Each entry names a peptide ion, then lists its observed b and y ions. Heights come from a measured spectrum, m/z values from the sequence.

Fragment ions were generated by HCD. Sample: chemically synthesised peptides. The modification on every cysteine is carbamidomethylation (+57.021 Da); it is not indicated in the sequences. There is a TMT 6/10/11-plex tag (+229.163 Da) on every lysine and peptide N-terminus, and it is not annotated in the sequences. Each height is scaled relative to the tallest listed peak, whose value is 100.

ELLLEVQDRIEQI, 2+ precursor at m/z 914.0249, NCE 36
359.213,100 b1
472.297,71 b2
585.381,88 b3
658.388,71 y5
663.385,35 b9++
698.465,47 b4
784.448,53 b11++
827.508,76 b5
848.478,53 b12++
901.474,12 y7
926.576,24 b6
1000.542,35 y8
1129.585,35 y9
1169.661,29 b8
1242.669,41 y10
1355.753,29 y11
1468.837,24 y12

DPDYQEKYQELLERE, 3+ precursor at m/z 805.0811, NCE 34
304.162,24 y2
345.197,100 b1
433.204,6 y3
546.288,6 y4
557.277,55 b3
659.372,18 y5
667.853,21 b7++
718.901,12 y9++
720.340,9 b4
749.385,12 b8++
783.422,6 y10++
788.415,6 y6
813.414,12 b9++
847.452,3 y11++
848.399,6 b5
877.935,27 b10++
916.473,6 y7
928.983,42 y12++
934.478,15 b11++
977.441,6 b6
991.020,6 b12++
1035.023,58 y14++
1055.541,6 b13++
1079.537,9 y8

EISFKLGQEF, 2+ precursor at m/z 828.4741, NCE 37
166.086,5 y1
295.129,2 y2
359.213,100 b1
472.297,44 b2
532.331,60 b5++
559.329,50 b3
588.873,32 b6++
617.384,35 b7++
649.371,2 y9++
681.413,63 b8++
706.397,29 b4
745.935,49 b9++
950.551,27 y6
1063.655,8 b5
1097.619,16 y7
1176.739,6 b6
1184.651,35 y8
1233.761,5 b7
1297.735,23 y9
1361.819,3 b8

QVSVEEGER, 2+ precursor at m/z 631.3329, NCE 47
175.119,100 y1
304.162,7 y2
310.138,2 y5++
358.229,73 b1
361.183,49 y3
457.297,32 b2
490.226,28 y4
544.329,47 b3
619.268,4 y5
643.398,17 b4
772.440,18 b5
805.369,11 y7
901.483,4 b6
904.437,11 y8

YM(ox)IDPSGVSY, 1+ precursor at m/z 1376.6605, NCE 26
393.234,6 b1
540.269,7 b2
609.288,6 y6
653.353,11 b3
724.315,2 y7
768.380,100 b4
865.433,1 b5
952.465,6 b6
984.434,1 y9
1009.486,6 b7
1108.555,21 b8
1195.587,8 b9

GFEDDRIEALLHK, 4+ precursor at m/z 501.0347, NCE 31
257.171,64 y2++
313.713,11 y3++
376.276,47 y1
403.594,11 y8+++
405.774,3 y5++
434.260,2 b2
441.936,100 y9+++
470.295,2 y6++
475.232,2 b6++
480.279,5 y10+++
513.335,47 y2
526.837,4 y7++
542.621,3 b12+++
563.303,4 b3
596.296,14 b8++
626.419,5 y3
631.814,39 b9++
678.330,56 b4
688.356,77 b10++
744.898,55 b11++
793.357,4 b5

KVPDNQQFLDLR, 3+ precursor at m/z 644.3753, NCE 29
175.119,2 y1
288.203,47 y2
343.752,7 b2++
449.792,21 b4++
506.813,1 b5++
570.843,4 b6++
634.872,9 b7++
663.382,1 y5
686.497,2 b2
708.406,7 b8++
764.948,4 b9++
791.441,1 y6
822.461,100 b10++
879.004,3 b11++
898.576,1 b4
1033.542,7 y8
1245.622,4 y10

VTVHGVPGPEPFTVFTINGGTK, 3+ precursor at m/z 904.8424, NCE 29
329.239,4 b1
333.710,3 b4++
362.221,13 b5++
376.276,19 y1
411.755,9 b6++
430.286,5 b2
477.323,7 y2
488.793,4 b8++
529.355,13 b3
534.345,12 y3
591.366,37 y4
601.840,17 b10++
650.367,3 b11++
666.414,13 b4
705.409,54 y5
707.401,9 y11++
723.435,35 b5
723.901,7 b12++
755.927,2 y12++
774.425,9 b13++
818.493,20 y6
822.503,100 b6
823.959,8 b14++
868.975,2 y14++
897.493,9 b15++
919.556,29 b7
946.012,10 y16++
948.017,7 b16++
976.578,7 b8
1066.609,32 y8
1165.678,9 y9
1202.673,14 b10
1266.725,6 y10
1413.794,3 y11
1446.794,2 b12
1510.847,8 y12